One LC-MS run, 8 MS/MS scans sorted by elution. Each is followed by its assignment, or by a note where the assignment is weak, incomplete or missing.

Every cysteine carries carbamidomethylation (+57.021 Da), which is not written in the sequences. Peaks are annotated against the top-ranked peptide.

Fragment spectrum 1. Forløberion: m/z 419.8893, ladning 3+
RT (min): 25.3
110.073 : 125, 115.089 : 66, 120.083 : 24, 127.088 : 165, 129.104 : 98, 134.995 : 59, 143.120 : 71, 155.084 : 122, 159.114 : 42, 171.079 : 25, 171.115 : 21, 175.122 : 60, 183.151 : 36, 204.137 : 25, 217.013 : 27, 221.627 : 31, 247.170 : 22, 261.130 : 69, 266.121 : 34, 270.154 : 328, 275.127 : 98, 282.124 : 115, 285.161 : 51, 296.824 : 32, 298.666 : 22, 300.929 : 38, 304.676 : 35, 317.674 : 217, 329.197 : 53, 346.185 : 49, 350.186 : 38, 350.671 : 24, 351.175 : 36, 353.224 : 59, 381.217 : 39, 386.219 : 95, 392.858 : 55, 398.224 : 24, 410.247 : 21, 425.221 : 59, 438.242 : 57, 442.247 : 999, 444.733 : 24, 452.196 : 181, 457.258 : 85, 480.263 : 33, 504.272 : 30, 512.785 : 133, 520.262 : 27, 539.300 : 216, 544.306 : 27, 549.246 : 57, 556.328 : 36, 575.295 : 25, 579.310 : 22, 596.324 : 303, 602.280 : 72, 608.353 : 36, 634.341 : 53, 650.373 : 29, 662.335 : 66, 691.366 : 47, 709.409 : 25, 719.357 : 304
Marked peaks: no ion series assigned
Possible identities: no peptide assigned

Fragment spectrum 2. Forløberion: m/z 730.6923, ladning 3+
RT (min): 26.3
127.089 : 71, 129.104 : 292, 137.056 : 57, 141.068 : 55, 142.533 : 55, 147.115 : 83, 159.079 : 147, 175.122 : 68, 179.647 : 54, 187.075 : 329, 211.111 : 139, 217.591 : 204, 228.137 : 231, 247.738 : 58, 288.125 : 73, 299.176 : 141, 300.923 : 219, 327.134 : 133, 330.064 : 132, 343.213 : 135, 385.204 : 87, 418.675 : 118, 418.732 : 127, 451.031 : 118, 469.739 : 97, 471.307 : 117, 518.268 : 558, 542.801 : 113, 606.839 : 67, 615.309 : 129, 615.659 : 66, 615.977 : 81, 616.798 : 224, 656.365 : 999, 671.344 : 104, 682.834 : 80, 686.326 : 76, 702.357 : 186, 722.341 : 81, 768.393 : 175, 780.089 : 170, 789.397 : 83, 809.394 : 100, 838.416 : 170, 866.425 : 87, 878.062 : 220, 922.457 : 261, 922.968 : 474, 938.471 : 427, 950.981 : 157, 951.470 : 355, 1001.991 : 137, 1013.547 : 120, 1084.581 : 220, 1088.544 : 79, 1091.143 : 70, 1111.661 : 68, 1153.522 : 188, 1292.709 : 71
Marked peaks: no ion series assigned
Possible identities: no confident match

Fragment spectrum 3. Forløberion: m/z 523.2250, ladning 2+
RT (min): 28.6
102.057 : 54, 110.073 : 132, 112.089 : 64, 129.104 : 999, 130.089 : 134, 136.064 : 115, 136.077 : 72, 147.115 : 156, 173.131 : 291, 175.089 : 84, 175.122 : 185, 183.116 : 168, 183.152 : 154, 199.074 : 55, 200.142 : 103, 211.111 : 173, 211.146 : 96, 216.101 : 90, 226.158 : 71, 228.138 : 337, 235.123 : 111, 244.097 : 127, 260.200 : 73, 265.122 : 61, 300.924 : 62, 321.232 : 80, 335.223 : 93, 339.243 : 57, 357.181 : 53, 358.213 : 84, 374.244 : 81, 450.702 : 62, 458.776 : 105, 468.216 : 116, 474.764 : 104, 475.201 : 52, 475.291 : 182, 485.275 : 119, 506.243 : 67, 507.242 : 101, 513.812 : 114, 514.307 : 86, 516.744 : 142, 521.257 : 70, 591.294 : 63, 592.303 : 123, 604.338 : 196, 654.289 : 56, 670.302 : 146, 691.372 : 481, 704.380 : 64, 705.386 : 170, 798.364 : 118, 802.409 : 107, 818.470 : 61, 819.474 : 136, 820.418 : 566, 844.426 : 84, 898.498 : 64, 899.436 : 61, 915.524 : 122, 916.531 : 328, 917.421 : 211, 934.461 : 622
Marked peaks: no ion series assigned
Possible identities: none found

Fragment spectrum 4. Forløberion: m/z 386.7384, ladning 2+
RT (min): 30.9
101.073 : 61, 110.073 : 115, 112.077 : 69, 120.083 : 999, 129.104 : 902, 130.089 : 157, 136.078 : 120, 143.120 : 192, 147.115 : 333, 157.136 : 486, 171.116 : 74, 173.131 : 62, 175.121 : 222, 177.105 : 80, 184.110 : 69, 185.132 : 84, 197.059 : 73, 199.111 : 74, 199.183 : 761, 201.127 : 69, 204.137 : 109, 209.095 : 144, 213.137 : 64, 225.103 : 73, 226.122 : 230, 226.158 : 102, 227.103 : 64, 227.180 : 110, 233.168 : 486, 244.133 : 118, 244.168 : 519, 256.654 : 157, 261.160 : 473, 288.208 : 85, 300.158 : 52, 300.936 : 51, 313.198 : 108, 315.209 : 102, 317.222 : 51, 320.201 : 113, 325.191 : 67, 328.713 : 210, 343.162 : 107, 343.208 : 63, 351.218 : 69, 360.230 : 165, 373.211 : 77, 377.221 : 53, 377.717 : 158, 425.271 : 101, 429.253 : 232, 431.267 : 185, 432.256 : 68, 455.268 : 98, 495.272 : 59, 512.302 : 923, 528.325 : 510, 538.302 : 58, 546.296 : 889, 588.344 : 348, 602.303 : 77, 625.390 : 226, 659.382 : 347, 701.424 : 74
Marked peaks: {"y1 +K": 147.115, "y2 +G": 204.137, "y3 +G": 261.160, "y4 +V": 360.230, "y5 +A": 431.267, "y6 +D": 546.296, "y7 +I": 659.382, "b2 +II": 227.180, "y1-H2O": 129.104, "y1-NH3": 130.089, "y3-NH3": 244.133, "a2": 199.183, "internal IDA": 300.158}
Possible identities:
  IIDAVGGK - secure
Molecular formula: C34H61N9O11 | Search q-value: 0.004

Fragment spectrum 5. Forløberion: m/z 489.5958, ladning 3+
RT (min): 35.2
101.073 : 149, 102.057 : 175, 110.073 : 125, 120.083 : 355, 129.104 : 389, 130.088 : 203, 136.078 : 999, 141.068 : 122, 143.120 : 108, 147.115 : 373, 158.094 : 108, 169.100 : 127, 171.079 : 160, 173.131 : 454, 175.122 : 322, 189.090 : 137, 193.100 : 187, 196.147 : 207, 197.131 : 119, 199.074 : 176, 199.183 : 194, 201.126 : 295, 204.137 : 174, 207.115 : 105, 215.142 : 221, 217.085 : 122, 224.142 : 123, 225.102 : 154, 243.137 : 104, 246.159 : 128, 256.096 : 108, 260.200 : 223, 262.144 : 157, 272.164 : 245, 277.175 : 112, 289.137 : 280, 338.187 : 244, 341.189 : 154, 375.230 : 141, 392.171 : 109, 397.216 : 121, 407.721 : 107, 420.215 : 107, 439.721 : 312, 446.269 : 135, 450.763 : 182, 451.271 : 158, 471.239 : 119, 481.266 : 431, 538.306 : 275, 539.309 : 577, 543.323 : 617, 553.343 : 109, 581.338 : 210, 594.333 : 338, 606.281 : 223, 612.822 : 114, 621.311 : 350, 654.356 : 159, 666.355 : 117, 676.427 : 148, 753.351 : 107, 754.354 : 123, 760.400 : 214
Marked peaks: {"y1 +K": 147.115, "y2 +L": 260.200, "y3 +D": 375.230, "y11^2": 612.822, "b2 +LE": 243.137, "y1-H2O": 129.104, "y1-NH3": 130.088, "a2": 215.142, "imm(E)": 102.057}
Possible identities:
  LEADTPPRPDDLK - favoured

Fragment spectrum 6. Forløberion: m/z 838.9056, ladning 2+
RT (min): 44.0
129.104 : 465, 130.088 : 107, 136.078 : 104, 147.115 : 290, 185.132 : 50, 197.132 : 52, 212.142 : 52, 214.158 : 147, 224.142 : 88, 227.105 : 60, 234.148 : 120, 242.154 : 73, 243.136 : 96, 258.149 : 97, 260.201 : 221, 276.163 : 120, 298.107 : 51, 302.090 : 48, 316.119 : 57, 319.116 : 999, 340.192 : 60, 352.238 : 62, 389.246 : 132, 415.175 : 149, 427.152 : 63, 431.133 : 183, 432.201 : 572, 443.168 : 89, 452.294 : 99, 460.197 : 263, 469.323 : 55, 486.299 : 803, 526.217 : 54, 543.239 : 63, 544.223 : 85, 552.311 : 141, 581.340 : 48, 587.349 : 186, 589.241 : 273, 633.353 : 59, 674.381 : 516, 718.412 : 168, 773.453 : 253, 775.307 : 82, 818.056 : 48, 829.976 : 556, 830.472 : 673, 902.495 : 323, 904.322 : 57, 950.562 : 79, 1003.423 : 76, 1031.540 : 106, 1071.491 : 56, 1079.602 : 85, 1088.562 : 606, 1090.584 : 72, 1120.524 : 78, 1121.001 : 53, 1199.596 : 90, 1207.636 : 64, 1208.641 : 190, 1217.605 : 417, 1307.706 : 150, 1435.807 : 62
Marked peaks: no ion series assigned
Possible identities: no peptide assigned

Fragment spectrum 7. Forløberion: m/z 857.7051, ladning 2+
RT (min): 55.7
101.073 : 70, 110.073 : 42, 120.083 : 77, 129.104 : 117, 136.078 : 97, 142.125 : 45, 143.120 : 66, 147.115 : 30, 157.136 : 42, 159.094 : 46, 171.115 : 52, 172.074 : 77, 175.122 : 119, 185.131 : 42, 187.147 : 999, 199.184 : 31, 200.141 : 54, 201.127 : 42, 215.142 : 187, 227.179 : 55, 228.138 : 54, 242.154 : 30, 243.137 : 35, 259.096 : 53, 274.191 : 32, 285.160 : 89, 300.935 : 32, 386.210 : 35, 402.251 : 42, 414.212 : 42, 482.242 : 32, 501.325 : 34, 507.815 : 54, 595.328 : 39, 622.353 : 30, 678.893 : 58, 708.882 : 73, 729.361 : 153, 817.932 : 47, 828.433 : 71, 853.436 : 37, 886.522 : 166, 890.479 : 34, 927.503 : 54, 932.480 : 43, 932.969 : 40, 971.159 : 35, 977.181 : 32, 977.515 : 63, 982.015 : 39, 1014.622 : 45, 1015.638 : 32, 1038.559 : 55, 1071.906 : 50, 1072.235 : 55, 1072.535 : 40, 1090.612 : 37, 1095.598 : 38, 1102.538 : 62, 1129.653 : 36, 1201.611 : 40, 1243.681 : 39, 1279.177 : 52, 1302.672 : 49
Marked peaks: no ion series assigned
Possible identities: no reliable match

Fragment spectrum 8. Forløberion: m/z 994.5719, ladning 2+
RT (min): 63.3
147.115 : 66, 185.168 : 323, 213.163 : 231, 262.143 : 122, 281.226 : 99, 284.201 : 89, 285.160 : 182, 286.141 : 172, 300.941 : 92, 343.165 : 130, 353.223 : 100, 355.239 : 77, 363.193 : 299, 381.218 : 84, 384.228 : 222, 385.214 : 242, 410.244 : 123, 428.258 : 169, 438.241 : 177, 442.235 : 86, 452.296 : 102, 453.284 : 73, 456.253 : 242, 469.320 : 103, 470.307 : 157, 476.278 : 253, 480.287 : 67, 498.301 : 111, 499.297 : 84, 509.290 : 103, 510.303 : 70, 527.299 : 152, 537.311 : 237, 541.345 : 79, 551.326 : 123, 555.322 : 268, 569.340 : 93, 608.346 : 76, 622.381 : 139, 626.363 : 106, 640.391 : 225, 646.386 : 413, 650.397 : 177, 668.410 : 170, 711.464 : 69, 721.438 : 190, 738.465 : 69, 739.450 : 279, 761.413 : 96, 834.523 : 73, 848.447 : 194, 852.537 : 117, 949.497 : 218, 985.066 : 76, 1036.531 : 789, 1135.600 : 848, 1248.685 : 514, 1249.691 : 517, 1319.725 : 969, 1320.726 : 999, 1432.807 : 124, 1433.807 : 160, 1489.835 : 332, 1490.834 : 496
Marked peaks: no ion series assigned
Possible identities: none found

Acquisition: Conditions of this sample: material: bacterial cells; medium: meat simulation medium; time: exponential growth phase. The peptides result from digestion with trypsin. Recorded with HCD fragmentation (instrument: Q Exactive HF-X).